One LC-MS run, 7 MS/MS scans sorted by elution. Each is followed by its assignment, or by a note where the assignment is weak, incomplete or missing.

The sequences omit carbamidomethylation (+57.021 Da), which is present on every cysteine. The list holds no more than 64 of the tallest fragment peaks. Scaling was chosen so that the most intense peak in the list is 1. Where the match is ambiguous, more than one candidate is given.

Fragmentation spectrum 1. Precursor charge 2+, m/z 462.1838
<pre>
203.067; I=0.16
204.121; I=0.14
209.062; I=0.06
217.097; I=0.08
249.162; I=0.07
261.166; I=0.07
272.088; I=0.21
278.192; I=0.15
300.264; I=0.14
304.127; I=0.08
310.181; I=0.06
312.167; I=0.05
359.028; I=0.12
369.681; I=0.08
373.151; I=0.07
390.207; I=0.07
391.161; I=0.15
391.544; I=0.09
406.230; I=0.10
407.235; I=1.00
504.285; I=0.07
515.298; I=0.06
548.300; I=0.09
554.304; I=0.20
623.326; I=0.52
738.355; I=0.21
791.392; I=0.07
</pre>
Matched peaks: y2 310.181, y3 407.235, y4 554.304, b2 203.067, y3-NH3 390.207, y5-H3PO4 623.326, y5-H3PO4++ 312.167, y6-H3PO4 738.355, y6-H3PO4++ 369.681, b3-H3PO4 272.088
Sequence: SDS[+79.9663]FPER[+6.0201]
Reliability: 99%
PTMs: phosphorylation on S3 and a heavy SILAC label on R7
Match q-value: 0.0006
Taxon: Homo sapiens

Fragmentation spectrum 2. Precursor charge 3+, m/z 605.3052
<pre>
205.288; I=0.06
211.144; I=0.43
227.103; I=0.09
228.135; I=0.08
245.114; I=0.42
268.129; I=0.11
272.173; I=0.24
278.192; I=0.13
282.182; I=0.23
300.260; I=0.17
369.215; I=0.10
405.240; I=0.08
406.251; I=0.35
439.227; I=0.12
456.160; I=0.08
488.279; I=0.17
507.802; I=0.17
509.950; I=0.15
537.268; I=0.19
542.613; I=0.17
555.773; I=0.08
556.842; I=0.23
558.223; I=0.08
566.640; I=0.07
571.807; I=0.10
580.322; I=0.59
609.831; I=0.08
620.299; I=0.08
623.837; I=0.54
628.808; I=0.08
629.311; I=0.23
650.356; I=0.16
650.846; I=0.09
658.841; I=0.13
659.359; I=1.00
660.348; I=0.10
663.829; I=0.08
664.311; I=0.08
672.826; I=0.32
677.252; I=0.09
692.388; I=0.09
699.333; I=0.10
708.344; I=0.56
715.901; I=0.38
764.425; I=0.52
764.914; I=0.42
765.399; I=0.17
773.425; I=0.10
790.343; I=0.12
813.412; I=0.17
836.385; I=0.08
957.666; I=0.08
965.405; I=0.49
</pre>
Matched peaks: y3 406.251, y7++ 405.240, y9++ 537.268, y11++ 629.311, y12++ 672.826, y13++ 708.344, y15++ 813.412, y15+++ 542.613, y9-H3PO4++ 488.279, y11-H3PO4++ 580.322, y11-H2O++ 620.299, y12-H3PO4++ 623.837, y12-NH3++ 664.311, y13-H3PO4++ 659.359, y13-H2O++ 699.333, y14-H3PO4++ 715.901, y15-H3PO4++ 764.425, b3-H2O 268.129, PL internal 211.144, PLA internal 282.182, PLAS internal 369.215
Sequence: STPLASPSPS[+79.9663]PGR[+6.0201]SPQR[+6.0201]
Reliability: 55%
Could also be: STPLASPSPSPGR[+6.0201]S[+79.9663]PQR[+6.0201], probability 45%
The site of the modification is ambiguous.
Taxon: Homo sapiens

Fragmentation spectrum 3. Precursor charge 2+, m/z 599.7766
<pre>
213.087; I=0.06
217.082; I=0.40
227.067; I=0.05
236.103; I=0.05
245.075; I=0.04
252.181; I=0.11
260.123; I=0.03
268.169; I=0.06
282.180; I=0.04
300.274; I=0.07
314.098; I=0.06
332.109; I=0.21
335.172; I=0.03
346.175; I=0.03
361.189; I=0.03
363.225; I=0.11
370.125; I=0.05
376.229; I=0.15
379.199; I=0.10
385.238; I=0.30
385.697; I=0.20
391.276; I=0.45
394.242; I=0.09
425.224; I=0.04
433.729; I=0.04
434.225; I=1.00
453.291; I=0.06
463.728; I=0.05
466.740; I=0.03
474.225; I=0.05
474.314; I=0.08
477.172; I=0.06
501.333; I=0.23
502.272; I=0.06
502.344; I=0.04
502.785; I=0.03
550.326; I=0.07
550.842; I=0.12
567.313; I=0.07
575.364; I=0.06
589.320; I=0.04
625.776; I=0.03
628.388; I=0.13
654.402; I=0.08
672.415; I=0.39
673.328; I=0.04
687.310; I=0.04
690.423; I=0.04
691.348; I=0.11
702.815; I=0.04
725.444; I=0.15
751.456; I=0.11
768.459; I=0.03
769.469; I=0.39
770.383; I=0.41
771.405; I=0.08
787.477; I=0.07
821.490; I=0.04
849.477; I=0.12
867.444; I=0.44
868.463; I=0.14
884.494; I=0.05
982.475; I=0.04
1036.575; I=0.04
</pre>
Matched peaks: y3 391.276, y5 673.328, y6 770.383, y6++ 385.697, y7 867.444, y7++ 434.225, y8 982.475, b2 217.082, b3 332.109, y4-H3PO4 474.314, y5-H3PO4 575.364, y6-H3PO4 672.415, y7-H3PO4 769.469, y7-H3PO4++ 385.238, y7-H2O++ 425.224, y8-H3PO4 884.494, b3-H2O 314.098, DP internal 213.087, ED-H2O internal 227.067, ED internal 245.075, PPTT[+79.9663] internal 477.172, PPTT[+79.9663]PI internal 687.310
Sequence: SEDPPTT[+79.9663]PIR[+6.0201]
Reliability: 95%
PTMs: phosphorylation on T7 and a heavy SILAC label on R10
Taxon: Homo sapiens

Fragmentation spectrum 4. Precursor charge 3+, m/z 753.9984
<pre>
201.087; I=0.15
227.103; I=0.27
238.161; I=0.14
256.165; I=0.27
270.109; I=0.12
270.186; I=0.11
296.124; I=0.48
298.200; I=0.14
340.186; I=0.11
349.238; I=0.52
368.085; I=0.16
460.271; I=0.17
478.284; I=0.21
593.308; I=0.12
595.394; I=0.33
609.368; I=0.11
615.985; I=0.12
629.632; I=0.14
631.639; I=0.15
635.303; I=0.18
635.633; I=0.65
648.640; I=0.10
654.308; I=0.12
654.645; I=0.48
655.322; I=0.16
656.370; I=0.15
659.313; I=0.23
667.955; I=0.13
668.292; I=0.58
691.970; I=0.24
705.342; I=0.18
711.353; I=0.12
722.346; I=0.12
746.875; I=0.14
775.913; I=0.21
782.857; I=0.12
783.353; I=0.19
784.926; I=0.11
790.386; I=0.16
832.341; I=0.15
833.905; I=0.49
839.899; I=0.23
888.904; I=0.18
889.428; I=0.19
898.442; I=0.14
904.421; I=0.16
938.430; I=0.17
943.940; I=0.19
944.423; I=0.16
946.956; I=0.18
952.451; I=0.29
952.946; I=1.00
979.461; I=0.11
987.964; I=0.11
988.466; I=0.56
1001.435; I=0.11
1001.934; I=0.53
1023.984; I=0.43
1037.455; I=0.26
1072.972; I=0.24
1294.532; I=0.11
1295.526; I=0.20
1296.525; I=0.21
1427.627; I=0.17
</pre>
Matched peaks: y2 238.161, y5 595.394, y5++ 298.200, y12++ 711.353, y13++ 746.875, y14++ 790.386, y15++ 833.905, y17++ 946.956, y17+++ 631.639, b2 201.087, b3 368.085, y15-H3PO4++ 784.926, y16-H2O++ 889.428, y17-NH3++ 938.430, b3-H3PO4 270.109
Sequence: AES[+79.9663]PESSAIES[+79.9663]TQSTPQK[+4.0251]GR[+6.0201]
Reliability: 45%
Could also be: AES[+79.9663]PESSAIESTQS[+79.9663]TPQK[+4.0251]GR[+6.0201], probability 25%; AES[+79.9663]PESSAIESTQST[+79.9663]PQK[+4.0251]GR[+6.0201], probability 10%; AES[+79.9663]PESSAIEST[+79.9663]QSTPQK[+4.0251]GR[+6.0201], probability 10%
The site of the modification is ambiguous.
Taxon: Homo sapiens

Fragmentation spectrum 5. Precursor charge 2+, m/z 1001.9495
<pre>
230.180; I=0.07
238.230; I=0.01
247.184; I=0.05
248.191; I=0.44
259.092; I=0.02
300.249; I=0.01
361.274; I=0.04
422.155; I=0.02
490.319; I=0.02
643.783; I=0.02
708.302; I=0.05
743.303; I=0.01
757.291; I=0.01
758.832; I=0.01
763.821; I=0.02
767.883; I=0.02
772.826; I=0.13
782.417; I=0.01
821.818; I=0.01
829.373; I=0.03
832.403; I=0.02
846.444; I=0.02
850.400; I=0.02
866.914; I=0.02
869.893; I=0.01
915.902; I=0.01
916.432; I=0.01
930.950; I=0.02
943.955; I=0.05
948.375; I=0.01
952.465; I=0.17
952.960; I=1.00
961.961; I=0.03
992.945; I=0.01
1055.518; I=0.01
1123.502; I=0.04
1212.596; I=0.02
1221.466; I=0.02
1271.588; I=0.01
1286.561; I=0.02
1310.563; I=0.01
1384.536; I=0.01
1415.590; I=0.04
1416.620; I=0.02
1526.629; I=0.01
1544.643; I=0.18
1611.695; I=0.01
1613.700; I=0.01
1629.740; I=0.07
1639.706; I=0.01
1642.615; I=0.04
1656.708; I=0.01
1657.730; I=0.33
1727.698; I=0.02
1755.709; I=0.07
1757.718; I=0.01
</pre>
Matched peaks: y2 248.191, y3 361.274, y4 490.319, y6 782.417, y9 1055.518, y11 1271.588, y13++ 767.883, y14++ 832.403, y15++ 915.902, b8 948.375, b11 1221.466, b12 1384.536, b13++ 757.291, b14 1642.615, b14++ 821.818, b15 1755.709, y2-H2O 230.180, y15-H3PO4++ 866.914, b8-H3PO4 850.400, b11-H3PO4 1123.502, b12-H3PO4 1286.561, b12-H3PO4++ 643.783, b13-H3PO4 1415.590, b13-H3PO4++ 708.302, b14-H3PO4 1544.643, b14-H3PO4++ 772.826, b15-H3PO4 1657.730, b15-H3PO4++ 829.373, a15 1727.698, precursor-H3PO4++ 952.960, precursor-H2O++ 992.945, EE internal 259.092, EYE internal 422.155
Sequence: TAS[+79.9663]ETR[+6.0201]SEGSEYEEIPK[+4.0251]
Reliability: 95%
PTMs: phosphorylation on S3, a heavy SILAC label on R6 and a SILAC label on K17
Taxon: Homo sapiens

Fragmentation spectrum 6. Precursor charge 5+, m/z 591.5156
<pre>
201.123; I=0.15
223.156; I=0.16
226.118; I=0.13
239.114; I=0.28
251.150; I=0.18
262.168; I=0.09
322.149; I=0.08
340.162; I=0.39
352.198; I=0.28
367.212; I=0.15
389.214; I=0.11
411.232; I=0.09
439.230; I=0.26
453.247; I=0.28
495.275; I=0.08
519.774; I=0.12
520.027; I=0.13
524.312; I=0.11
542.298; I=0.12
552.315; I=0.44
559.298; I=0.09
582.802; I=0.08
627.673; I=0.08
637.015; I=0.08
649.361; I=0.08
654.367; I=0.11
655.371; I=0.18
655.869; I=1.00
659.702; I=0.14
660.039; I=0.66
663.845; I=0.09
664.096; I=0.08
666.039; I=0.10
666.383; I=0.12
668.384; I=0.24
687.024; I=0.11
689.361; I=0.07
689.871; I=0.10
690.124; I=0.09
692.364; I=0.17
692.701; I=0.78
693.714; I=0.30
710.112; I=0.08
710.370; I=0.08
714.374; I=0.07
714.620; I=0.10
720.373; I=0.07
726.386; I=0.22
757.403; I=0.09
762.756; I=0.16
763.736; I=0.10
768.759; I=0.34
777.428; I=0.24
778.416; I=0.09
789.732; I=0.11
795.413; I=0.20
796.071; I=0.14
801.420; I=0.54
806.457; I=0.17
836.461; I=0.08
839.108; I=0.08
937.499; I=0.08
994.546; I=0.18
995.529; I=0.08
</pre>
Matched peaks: y3 367.212, y8 836.461, y9 937.499, y12++ 655.869, y18+++ 666.039, y19+++ 726.386, y21+++ 801.420, y22+++ 839.108, b2 201.123, b4 439.230, b5 552.315, b6 649.361, b7 777.428, b7++ 389.214, y2-H2O 262.168, a4 411.232, TTH-H2O internal 322.149, TTH internal 340.162, THI internal 352.198, TTHI internal 453.247
Sequence: VTTHIPQT[+79.9663]PVR[+6.0201]PETPNR[+6.0201]TPSATLSEK[+4.0251]
Reliability: 70%
Could also be: VTTHIPQTPVR[+6.0201]PET[+79.9663]PNR[+6.0201]TPSATLSEK[+4.0251], probability 20%
The site of the modification is ambiguous.
Taxon: Homo sapiens

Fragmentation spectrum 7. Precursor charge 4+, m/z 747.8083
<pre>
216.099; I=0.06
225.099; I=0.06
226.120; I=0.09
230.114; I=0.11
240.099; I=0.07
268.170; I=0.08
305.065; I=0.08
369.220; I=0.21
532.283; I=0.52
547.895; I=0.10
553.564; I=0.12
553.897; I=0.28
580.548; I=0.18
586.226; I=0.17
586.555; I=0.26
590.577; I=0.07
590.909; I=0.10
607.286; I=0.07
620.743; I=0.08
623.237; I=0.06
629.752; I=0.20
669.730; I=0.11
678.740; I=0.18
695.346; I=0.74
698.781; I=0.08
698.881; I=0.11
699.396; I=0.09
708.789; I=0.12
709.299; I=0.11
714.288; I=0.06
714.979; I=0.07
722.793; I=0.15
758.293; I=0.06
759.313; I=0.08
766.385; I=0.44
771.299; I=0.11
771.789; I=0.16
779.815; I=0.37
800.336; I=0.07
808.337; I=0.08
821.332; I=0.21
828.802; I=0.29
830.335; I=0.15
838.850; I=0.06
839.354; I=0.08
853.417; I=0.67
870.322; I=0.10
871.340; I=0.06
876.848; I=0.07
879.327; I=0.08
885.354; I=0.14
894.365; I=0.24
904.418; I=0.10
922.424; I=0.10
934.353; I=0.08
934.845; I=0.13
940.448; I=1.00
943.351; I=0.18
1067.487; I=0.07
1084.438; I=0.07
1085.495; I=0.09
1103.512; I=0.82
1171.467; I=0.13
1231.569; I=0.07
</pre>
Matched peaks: y2 268.170, y3 369.220, y4 532.283, y5 695.346, y6 766.385, y7 853.417, y8 940.448, y9 1103.512, y10 1231.569, b2 225.099, b11++ 678.740, b12++ 771.789, b13++ 828.802, b14++ 879.327, b14+++ 586.555, b15++ 943.351, y9-H2O 1085.495, y10-H2O++ 607.286, b7-H3PO4 800.336, b10-H3PO4 1171.467, b11-H3PO4++ 629.752, b11-H2O++ 669.730, b12-H3PO4++ 722.793, b13-H3PO4++ 779.815, b14-H3PO4++ 830.335, b14-H2O++ 870.322, b15-H3PO4++ 894.365, b15-H2O++ 934.353, b15-NH3++ 934.845, NT internal 216.099, TQ internal 230.114, HS[+79.9663] internal 305.065
Sequence: SHS[+79.9663]DNDR[+6.0201]PNCSWNTQYSSAYYTSR[+6.0201]
Reliability: 70%
Could also be: S[+79.9663]HSDNDR[+6.0201]PNCSWNTQYSSAYYTSR[+6.0201], probability 25%
The site of the modification is ambiguous.
Taxon: Homo sapiens

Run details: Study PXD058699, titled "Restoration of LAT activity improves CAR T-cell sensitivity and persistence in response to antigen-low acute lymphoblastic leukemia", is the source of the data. The sample comes from Homo sapiens. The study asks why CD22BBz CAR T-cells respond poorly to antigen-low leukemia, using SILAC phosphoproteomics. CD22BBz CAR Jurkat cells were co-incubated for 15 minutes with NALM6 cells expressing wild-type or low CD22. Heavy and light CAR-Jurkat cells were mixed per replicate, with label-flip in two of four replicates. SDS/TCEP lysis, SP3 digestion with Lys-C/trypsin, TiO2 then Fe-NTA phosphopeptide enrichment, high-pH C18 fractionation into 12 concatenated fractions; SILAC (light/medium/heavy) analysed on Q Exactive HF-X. Conditions of this sample: strain: Jurkat (CD22BBz CAR clone) co-incubated with NALM6; material: cells; time: 15 min co-incubation; extract: phosphopeptides (TiO2 and Fe-NTA enrichment); fraction: high pH fraction 5. The proteins had been digested by trypsin. For these measurements the instrument was Q Exactive HF-X and fragmentation was done by HCD.